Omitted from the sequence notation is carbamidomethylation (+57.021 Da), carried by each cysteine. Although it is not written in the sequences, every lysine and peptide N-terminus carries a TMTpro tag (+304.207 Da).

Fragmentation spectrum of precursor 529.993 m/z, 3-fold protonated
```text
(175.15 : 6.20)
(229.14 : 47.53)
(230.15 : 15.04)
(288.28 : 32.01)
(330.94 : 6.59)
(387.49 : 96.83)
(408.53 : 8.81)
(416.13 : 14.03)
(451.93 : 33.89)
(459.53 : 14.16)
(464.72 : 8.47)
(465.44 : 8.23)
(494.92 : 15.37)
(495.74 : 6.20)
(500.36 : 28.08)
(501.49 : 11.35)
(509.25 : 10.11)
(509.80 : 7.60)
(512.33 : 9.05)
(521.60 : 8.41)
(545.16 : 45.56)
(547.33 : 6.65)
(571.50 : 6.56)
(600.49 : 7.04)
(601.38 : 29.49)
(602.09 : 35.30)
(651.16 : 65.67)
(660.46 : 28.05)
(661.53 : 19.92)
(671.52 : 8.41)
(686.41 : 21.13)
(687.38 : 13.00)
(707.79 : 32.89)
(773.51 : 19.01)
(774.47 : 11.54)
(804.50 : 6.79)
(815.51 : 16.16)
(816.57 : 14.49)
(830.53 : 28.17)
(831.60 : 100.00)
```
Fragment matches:
175.15	y(1)
288.28	y(2)
330.94	b(3)(2+)
387.49	y(3) or b(4)(2+)
408.53	y(7)(2+)
451.93	b(5)(2+)
464.72	y(8)(2+)
500.36	y(4)
501.49	y(4) isotope
509.25	b(6)(2+)
512.33	y(9)-H2O(2+)
521.60	y(9)(2+)
545.16	b(7)(2+)
547.33	b(2)
571.50	y(5)
601.38	b(8)(2+)
651.16	b(9)(2+)
660.46	b(3)
686.41	y(6)
707.79	b(10)(2+)
773.51	b(4)
774.47	b(4) isotope
815.51	y(7)
Sequences that fit:
1. IELLEDALVLR (99%)
Modified residues: only the fixed ones | Explained intensity: 60% | Bond coverage: 9 of 10 | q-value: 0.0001 | From protein: Synaptosomal-associated protein 47 (Snap47, Q8R570) | Residues: 301-311 | Taxon: Mus musculus | Order not fixed by the main ion series: I1-E2

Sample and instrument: The biological material was derived from Mus musculus. Sample conditions: material: retina; mixed conditions: nine mouse strains at 4, 12 and 18 months, both sexes, plus pooled carrier channel. Cleaved with trypsin. Run on Orbitrap Eclipse, fragmented with CID. Expect fragment mass errors of up to 0.5 m/z.